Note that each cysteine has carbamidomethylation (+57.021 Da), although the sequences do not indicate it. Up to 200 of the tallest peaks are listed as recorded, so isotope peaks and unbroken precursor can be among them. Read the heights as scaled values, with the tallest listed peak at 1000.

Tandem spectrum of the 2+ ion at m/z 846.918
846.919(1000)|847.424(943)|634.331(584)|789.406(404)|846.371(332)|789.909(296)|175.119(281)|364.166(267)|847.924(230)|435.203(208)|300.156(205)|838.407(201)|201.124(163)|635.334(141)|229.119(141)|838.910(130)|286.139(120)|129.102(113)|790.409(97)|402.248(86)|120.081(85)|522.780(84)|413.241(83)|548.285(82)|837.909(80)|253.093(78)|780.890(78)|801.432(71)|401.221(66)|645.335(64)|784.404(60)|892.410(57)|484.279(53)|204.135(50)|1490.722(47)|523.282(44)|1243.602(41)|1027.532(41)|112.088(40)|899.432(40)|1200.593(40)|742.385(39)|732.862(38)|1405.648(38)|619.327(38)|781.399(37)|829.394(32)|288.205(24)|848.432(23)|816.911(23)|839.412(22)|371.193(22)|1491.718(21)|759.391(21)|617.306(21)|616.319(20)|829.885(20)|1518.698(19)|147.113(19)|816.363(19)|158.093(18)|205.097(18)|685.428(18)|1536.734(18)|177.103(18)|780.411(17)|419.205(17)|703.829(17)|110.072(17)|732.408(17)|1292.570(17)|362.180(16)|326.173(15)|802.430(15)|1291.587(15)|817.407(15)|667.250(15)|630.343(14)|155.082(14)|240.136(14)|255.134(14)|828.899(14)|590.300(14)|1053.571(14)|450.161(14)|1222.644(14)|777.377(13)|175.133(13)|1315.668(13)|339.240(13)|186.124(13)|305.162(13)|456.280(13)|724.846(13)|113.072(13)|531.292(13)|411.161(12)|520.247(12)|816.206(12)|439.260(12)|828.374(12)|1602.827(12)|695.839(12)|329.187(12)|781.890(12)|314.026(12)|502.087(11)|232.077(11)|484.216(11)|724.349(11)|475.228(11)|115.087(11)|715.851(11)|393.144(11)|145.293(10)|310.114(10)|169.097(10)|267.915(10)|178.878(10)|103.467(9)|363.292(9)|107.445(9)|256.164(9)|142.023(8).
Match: DLGFSEKDRNENIR, 99%
Modified residues: none
Formula: C70H113N23O26
Explained intensity: 62%
Bonds covered: 12 of 13
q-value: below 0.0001
Precursor neutral mass: 1691.821 Da
Residues the ladder does not order: F4-S5
Interpreted peaks:
mz,ion
112.088,imm(R-NH3)
120.081,imm(F)
158.093,y1-NH3
175.119,y1
177.103,internal GF-CO
201.124,a2
205.097,internal GF
229.119,b2
286.139,b3
288.205,y2
402.248,y3
520.247,b5
522.780,y8++
523.282,y8++ M+1
531.292,y4
645.335,y5
695.839,y11-NH3++
724.349,y12-NH3++
724.846,y12-NH3++ M+1
732.862,y12++
777.377,b7
780.411,y13-H2O++
780.890,y13-NH3++
784.404,y6-NH3
789.406,y13++
789.909,y13++ M+1
790.409,y13++ M+2
801.432,y6
802.430,y6 M+1
837.909,p-H2O++
838.407,p-NH3++
838.910,p-NH3++ M+1
839.412,p-NH3++ M+2
846.919,p++
847.424,p++ M+1
847.924,p++ M+2
848.432,p++ M+3
892.410,b8
899.432,y7-NH3
1027.532,y8-NH3
1243.602,y10-NH3
1291.587,b11
1405.648,b12
1490.722,a13
1491.718,a13 M+1
1518.698,b13

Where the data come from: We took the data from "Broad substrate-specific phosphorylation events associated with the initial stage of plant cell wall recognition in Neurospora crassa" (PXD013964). Taxonomy: Neurospora crassa. Conditions of this sample: strain: FGSC 2489; genotype: wild type; medium: Vogel's salts, pre-grown on 2% sucrose; treatment: D-galacturonic acid + L-rhamnose; dose: 1 mM each; time: 2 minute. The peptides come from proteins digested with trypsin. Mass spectrometer: Q Exactive.